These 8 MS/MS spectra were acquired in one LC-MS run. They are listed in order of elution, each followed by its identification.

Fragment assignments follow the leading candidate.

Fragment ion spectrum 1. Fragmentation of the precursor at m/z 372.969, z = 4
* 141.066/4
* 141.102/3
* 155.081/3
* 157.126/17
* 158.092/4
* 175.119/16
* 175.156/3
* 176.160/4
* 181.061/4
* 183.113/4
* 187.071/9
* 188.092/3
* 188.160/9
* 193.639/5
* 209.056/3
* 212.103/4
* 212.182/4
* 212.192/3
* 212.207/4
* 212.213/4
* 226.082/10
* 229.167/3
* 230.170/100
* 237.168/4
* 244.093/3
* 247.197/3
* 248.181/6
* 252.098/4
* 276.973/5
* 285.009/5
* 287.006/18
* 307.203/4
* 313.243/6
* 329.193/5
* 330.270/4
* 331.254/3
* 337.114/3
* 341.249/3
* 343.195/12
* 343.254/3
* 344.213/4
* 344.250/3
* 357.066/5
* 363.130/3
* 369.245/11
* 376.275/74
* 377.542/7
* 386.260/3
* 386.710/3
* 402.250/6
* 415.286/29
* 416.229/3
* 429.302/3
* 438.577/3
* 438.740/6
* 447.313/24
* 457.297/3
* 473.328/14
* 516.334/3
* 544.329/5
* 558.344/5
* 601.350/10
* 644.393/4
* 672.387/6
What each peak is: {"int. GEG-H2O": 226.082, "whole tag": 230.170, "int. GEG": 244.093, "a1+": 330.270, "y1+": 376.275, "b2+": 415.286, "y2-H2O+": 429.302, "y2+": 447.313, "a3+": 516.334, "b3+": 544.329, "y3-NH3+": 558.344, "b4+": 601.350, "a5+": 644.393, "b5+": 672.387}
Top hit: K(+229.16)GEGAQNQAK(+229.16) (strong, 85%); or another sequence or form (very weak, 15%)
Protein's organism: Mus musculus; Order not shown by the fragments: K1-G2, Q6-Q8

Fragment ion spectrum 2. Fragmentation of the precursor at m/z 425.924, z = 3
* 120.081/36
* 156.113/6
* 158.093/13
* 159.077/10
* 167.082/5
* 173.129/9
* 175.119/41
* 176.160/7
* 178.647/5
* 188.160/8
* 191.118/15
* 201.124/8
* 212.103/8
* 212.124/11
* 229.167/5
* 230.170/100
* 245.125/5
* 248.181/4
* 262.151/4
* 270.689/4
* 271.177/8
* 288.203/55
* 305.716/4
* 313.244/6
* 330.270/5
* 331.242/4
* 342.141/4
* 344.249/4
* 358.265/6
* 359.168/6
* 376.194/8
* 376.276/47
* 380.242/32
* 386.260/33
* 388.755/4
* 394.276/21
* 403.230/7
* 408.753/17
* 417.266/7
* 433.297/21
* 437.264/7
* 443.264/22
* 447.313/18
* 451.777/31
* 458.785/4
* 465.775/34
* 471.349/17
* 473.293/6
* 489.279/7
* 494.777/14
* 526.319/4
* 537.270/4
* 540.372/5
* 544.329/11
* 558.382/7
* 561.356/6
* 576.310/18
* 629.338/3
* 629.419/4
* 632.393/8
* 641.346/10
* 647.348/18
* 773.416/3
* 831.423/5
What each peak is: {"y1-NH3+": 158.093, "y1+": 175.119, "whole tag": 230.170, "y2-NH3+": 245.125, "y2+": 262.151, "b3-H2O++": 270.689, "y3-NH3+": 359.168, "y3+": 376.194, "b2+": 471.349, "y4+": 489.279, "b3-H2O+": 540.372, "b3+": 558.382, "y5+": 576.310, "y6-H2O+": 629.338, "b4+": 629.419, "y6+": 647.348}
Top hit: LK(+229.16)SAASLNSR (very strong, 99%)
Protein's organism: Bos taurus; Order not shown by the fragments: L1-K2

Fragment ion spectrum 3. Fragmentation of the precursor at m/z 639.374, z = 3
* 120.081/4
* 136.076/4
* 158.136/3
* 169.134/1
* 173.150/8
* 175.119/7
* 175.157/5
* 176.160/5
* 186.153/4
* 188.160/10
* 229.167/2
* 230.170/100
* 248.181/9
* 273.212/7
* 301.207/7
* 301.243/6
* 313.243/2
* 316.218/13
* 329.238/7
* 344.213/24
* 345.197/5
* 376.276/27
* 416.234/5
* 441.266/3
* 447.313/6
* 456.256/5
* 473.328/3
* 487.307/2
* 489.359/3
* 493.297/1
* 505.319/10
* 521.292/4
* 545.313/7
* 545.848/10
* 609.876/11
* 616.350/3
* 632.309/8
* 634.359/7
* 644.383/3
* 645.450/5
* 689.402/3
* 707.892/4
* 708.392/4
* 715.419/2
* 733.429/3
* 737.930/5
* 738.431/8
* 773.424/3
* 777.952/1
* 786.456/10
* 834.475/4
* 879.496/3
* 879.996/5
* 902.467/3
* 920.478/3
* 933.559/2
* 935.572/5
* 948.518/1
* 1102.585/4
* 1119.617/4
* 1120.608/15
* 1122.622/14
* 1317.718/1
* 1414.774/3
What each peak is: {"whole tag": 230.170, "a1+": 316.218, "b1+": 344.213, "y1+": 376.276, "b2+": 441.266, "y2-H2O+": 487.307, "y2+": 505.319, "b3-NH3+": 521.292, "y3-H2O+": 616.350, "y3+": 634.359, "y8++": 689.402, "y9++": 737.930, "int. PPGK(+229.16)E": 738.431, "y10++": 786.456, "y5+": 834.475, "b5-NH3+": 935.572}
Top hit: (+229.16)-NPPGK(+229.16)ESLEEK(+229.16) with an M+1 precursor (very strong, 99%)
Protein's organism: Mus musculus; Order not shown by the fragments: G4-E6, S7-L8

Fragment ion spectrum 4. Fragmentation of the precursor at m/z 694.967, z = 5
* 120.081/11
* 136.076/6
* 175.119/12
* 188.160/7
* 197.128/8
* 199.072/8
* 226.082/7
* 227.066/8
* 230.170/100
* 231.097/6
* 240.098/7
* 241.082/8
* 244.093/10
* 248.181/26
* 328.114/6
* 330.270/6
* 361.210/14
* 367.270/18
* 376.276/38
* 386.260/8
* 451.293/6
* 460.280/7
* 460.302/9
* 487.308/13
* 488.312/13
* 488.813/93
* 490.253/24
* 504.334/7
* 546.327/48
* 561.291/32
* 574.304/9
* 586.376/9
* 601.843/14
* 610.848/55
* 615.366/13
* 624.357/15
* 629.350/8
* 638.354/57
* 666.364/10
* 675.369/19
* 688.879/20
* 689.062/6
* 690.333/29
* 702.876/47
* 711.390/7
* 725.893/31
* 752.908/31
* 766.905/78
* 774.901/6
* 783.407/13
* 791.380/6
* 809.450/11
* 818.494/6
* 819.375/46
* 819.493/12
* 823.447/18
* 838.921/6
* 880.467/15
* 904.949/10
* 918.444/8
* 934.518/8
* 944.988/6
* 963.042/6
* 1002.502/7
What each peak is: {"int. GGE-H2O": 226.082, "whole tag": 230.170, "int. GGE": 244.093, "y2++": 367.270, "y1+": 376.276, "y4-H2O++": 451.293, "y4++": 460.302, "y5++": 488.813, "y6++": 546.327, "int. EVK(+229.16)": 586.376, "y7-H2O++": 601.843, "y7++": 610.848, "int. K(+229.16)EQ": 615.366, "y8-H2O++": 666.364, "y8++": 675.369, "y9++": 725.893, "b9++": 774.901, "y10++": 783.407, "y11-H2O++": 838.921, "y12++": 904.949}
Top hit: (+229.16)-M(+15.99)EAEEVK(+229.16)EQINEDTEEDGGEK(+229.16)K(+229.16) with an M+1 precursor (strong, 90%)
Protein's organism: Mus musculus; Order not shown by the fragments: M1-Q9, N11-E12, G19-E20

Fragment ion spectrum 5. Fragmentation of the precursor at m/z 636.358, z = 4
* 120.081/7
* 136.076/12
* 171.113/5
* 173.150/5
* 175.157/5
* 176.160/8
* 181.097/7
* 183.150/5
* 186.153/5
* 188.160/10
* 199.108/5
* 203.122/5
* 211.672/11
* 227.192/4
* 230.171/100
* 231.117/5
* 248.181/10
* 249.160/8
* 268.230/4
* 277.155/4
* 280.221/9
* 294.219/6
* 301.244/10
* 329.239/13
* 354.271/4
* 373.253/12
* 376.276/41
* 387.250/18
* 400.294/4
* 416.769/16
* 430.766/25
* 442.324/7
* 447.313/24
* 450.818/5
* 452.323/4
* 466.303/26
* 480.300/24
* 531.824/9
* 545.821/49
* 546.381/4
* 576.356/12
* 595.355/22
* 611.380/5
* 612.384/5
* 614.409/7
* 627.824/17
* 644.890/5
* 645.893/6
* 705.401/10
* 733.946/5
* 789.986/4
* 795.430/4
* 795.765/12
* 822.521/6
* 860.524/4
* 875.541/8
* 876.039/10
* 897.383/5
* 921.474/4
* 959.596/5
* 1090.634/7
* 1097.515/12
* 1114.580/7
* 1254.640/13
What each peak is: {"whole tag": 230.171, "b1++": 294.219, "y1+": 376.276, "b3++": 387.250, "b4++": 430.766, "y2+": 447.313, "b5++": 480.300, "b6++": 545.821, "y3+": 576.356, "b7++": 595.355, "y9++": 627.824, "b8++": 644.890, "y4+": 705.401, "b4+": 860.524, "b5+": 959.596, "b6+": 1090.634, "y9+": 1254.640}
Top hit: (+229.16)-K(+229.16)GESVMVVPTLSEEEAK(+229.16) with a sodium ion in place of a proton (+21.982 Da) (unlocalised) (strong, 90%)
Protein's organism: Mus musculus

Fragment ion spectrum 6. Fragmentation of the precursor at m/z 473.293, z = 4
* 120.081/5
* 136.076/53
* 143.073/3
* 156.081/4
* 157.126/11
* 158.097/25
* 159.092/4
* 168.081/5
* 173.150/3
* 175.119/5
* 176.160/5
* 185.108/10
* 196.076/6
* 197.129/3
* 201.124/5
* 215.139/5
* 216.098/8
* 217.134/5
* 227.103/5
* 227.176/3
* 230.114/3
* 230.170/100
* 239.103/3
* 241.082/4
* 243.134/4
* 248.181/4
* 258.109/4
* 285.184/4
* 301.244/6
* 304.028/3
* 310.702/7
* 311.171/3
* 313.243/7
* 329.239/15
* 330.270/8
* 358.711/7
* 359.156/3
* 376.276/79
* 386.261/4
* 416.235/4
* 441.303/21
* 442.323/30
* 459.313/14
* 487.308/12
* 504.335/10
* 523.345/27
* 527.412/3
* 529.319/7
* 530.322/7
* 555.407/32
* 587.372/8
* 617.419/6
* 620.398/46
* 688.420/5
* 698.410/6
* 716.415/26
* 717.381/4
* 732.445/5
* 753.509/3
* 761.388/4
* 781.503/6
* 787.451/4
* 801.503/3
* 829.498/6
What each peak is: {"imm. F": 120.081, "whole tag": 230.170, "b3-H2O++": 285.184, "y3++": 310.702, "a1+": 330.270, "b4++": 358.711, "int. TQE": 359.156, "y1+": 376.276, "b2-H2O+": 441.303, "b2+": 459.313, "y2+": 523.345, "b3+": 587.372, "y3+": 620.398, "a4+": 688.420, "b4-H2O+": 698.410, "b4+": 716.415, "a5+": 801.503, "b5+": 829.498}
Top hit: K(+229.16)TQEILSQLPFK(+229.16) (strong, 90%)
Protein's organism: Mus musculus; Order not shown by the fragments: K1-T2, L6-L9

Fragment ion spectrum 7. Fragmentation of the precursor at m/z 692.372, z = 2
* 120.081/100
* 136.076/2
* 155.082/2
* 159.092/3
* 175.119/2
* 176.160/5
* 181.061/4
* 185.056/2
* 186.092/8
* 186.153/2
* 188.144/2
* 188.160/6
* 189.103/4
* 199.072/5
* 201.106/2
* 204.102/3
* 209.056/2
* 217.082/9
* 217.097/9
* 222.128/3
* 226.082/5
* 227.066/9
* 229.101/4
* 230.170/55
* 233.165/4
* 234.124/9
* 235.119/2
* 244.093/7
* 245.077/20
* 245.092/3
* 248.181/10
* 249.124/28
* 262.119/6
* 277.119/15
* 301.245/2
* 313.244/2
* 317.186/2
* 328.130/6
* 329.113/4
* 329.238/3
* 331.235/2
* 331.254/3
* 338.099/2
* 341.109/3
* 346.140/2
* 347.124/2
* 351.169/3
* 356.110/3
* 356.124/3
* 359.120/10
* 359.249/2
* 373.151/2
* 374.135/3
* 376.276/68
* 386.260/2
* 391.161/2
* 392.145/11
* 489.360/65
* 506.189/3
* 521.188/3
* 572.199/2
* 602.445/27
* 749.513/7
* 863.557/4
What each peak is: {"imm. F": 120.081, "int. ED-CO": 217.082, "int. EN-H2O": 226.082, "int. ED-H2O": 227.066, "whole tag": 230.170, "int. NF-CO": 234.124, "int. EN": 244.093, "int. ED": 245.077, "a2+": 249.124, "int. NF": 262.119, "b2+": 277.119, "int. DEN-H2O": 341.109, "int. DEN": 359.120, "y1-NH3+": 359.249, "int. ENF-H2O": 373.151, "b3-H2O+": 374.135, "y1+": 376.276, "int. ENF": 391.161, "b3+": 392.145, "y2+": 489.360, "int. DENF": 506.189, "b4+": 521.188, "y3+": 602.445, "y4+": 749.513, "y5+": 863.557}
Top hit: FEDENFILK(+229.16) (very strong, 99%)
Protein's organism: Mus musculus; Order not shown by the fragments: F1-E2

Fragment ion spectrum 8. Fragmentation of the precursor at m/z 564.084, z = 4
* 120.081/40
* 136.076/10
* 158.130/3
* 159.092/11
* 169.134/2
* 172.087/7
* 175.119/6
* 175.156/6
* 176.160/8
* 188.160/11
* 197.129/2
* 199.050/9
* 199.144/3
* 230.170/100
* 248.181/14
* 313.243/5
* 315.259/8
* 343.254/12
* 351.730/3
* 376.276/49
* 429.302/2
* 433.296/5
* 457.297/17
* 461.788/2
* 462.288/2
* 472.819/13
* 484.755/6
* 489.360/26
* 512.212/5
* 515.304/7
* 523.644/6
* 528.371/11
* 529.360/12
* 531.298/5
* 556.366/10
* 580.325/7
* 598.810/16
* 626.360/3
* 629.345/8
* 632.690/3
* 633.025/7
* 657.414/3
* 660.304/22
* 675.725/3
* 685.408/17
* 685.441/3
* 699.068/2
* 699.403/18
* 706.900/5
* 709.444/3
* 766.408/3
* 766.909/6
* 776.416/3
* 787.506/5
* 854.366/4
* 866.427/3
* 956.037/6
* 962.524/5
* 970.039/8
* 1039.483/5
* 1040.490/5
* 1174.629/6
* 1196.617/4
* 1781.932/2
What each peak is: {"imm. F": 120.081, "whole tag": 230.170, "a1+": 315.259, "b1+": 343.254, "y1+": 376.276, "a3+": 429.302, "b3+": 457.297, "y4++": 472.819, "int. FNID(+21.98)": 512.212, "y9+++": 523.644, "a4+": 528.371, "y5++": 529.360, "b4+": 556.366, "a5+": 657.414, "b5+": 685.408, "y13++": 956.037, "b9+": 1196.617}
Top hit: (+229.16)-LGGVEFNIDLPNK(+229.16)K(+229.16) plus a sodium ion in place of a proton (+21.982 Da), site not determined (strong, 90%)
Protein's organism: Mus musculus

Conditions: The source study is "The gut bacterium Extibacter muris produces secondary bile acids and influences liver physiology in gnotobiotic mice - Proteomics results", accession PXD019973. The sample was taken from Mus musculus. Sample conditions: material: liver. Proteins were cut into peptides with trypsin. Tandem mass spectra were obtained on Q Exactive HF.